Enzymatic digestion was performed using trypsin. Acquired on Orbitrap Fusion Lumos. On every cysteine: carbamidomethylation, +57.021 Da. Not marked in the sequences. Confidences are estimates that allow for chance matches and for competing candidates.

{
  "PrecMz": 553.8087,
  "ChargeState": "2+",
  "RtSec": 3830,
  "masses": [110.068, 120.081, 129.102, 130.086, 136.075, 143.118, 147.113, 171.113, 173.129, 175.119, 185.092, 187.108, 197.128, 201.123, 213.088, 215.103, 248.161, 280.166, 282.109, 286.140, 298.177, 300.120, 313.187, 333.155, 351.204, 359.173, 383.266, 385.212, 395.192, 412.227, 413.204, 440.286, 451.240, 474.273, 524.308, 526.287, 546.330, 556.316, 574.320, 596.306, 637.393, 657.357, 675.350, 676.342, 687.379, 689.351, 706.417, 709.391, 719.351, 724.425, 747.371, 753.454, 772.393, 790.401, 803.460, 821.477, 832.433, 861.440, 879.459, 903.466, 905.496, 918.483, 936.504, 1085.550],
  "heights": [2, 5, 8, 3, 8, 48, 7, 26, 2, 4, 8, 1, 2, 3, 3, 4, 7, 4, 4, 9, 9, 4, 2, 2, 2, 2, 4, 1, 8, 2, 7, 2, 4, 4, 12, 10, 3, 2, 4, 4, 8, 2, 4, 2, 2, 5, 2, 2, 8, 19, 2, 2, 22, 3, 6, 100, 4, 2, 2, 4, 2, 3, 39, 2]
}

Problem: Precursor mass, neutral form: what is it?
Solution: 1105.603 Da, calculated as (m/z − 1.00728) × 2.

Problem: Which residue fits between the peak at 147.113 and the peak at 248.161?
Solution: The spacing of 101.048 matches threonine (T), whose residue mass is 101.048.

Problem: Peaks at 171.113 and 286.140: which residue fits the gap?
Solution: Gap of 115.027 observed, consistent with residue mass 115.027 for aspartate (D).

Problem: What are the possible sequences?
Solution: AVDPSLIYTK, probability 99%

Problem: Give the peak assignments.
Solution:
* 821.477 = y7
* 143.118 = a2
* 936.504 = y8
* 171.113 = b2
* 724.425 = y6
* 524.308 = y4
* 286.140 = b3
* 298.177 = internal PSL
* 129.102 = y1-H2O
* 136.075 = imm(Y)
* 637.393 = y5
* 185.092 = internal PS
* 413.204 = internal DPSL
* 248.161 = y2
* 147.113 = y1
* 803.460 = y7-H2O
* 282.109 = internal DPS-H2O
* 215.103 = internal VD
* 574.320 = internal PSLIY
* 280.166 = internal PSL-H2O
* 300.120 = internal DPS
* 213.088 = internal DP
* 201.123 = internal SL
* 130.086 = y1-NH3
* 173.129 = internal SL-CO
* 706.417 = y6-H2O
* 187.108 = internal VD-CO

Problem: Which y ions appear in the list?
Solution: y1, y2, y4, y5, y6, y7 and y8.

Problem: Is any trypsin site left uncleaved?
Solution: None.